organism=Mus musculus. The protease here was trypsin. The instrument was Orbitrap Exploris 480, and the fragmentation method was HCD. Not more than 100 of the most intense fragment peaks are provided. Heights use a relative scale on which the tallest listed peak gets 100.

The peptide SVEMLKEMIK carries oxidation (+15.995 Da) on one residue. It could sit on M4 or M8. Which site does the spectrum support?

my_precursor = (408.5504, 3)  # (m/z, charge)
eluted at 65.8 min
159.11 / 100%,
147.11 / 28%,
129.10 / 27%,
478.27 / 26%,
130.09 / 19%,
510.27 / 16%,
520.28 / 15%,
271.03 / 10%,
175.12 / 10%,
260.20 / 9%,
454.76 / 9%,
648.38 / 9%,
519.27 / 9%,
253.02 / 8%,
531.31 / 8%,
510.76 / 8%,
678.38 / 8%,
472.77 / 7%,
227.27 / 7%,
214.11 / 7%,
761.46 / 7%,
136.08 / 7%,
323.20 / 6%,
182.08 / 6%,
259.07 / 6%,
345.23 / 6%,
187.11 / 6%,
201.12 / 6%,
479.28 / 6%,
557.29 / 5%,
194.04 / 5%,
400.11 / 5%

The modification must be on M4, not on M8, to fit y4 at 520.28, y5 at 648.38 and y6 at 761.46. Result: site M4, SVEM(+15.99)LKEMIK.

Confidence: 99%
Annotated peaks: y1-H2O 129.10 | y1-NH3 130.09 | y1 147.11 | a2 159.11 | b2 187.11 | y2 260.20 | y7²⁺ 454.76 | y8-H2O²⁺ 510.27 | y8-NH3²⁺ 510.76 | y8²⁺ 519.27 | y4 520.28 | y5 648.38 | y6 761.46